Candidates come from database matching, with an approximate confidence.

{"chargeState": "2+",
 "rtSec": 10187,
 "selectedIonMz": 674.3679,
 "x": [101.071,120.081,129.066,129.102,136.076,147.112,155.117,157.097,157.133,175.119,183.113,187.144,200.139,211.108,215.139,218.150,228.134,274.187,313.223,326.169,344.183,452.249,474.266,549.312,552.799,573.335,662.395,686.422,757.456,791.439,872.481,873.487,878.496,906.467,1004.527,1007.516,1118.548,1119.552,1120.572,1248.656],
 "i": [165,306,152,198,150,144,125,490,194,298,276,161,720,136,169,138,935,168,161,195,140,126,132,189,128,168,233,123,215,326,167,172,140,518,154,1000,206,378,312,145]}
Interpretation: VGALTDEINFLR (0.99)
Mods: none | Formula: C60H98N16O19 | Matched intensity: 59% | Bond coverage: 9 of 11 | Source protein: Keratin, type II cytoskeletal 8 isoform X1 (si:dkey-222f2.1, F1RDG4) | Position in protein: 202-213 | Protein's organism: Danio rerio | Order not shown by the fragments: N9-L11
What each peak is: 175.119 is y1 | 549.312 is y4 | 662.395 is y5 | 791.439 is y6 | 906.467 is y7 | 1007.516 is y8 | 1248.656 is y11 | 157.097 is b2 | 228.134 is b3 | 129.102 is a2 | 200.139 is a3 | 101.071 is internal GA-CO | 129.066 is internal GA | 187.144 is internal LT-CO | 215.139 is internal LT | 120.081 is immonium F
Another precursor seems to contribute: NLDMDAIVAEVR/2 at m/z 673.34, with 274.187 is y2 | 474.266 is y4 | 573.335 is y5 | 686.422 is y6 | 757.456 is y7 | 872.481 is y8 | 1118.548 is y10

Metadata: Sampled organism(s): Danio rerio. Recorded for this sample: material: whole brain homogenate. Enzymatic digestion was performed using trypsin. MS used: Q Exactive.